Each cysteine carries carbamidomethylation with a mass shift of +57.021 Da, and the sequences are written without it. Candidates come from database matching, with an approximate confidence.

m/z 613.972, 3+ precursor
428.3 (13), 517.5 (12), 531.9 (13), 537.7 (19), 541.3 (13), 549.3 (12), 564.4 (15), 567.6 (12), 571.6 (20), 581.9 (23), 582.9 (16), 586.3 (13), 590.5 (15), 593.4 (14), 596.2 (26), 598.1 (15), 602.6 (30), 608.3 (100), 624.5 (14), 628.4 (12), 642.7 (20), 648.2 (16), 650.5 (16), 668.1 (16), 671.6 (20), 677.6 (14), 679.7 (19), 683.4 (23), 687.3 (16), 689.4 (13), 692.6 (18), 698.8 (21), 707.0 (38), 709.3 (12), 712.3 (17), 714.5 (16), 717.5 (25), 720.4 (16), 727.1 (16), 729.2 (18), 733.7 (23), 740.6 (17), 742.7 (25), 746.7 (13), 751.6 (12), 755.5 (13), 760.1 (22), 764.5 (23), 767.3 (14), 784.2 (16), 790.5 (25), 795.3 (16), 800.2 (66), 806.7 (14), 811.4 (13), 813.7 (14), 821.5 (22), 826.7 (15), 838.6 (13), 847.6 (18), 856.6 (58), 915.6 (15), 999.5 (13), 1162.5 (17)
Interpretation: KLADHICSHQDTISSK, confident, 99%
Mods: only the fixed ones
Calculated monoisotopic mass: 1838.8945 Da
Source protein: Alpha-fetoprotein-like (LOC110089918, A0A6J0V7Y0)
Protein positions: 286-301
Taxon: Pogona vitticeps
Observed mass: 1838.894 Da
Residues the ladder does not order: H5-I6, C7-S8, D11-K16
Fragment annotation:
428.3	b4
531.9	b9++
581.9	y10++
608.3	precursor-H2O+++
650.5	y6
707.0	y12++
764.5	y13++
800.2	y14++
847.6	b15++ or y15-H2O++
856.6	y15++
915.6	y8
1162.5	y10

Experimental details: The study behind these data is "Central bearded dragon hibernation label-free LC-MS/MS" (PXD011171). organism=Pogona vitticeps. Enzyme: trypsin. Mass spectrometer used: Orbitrap Fusion Lumos. Fragment masses are of low resolution, good to about 0.5 m/z.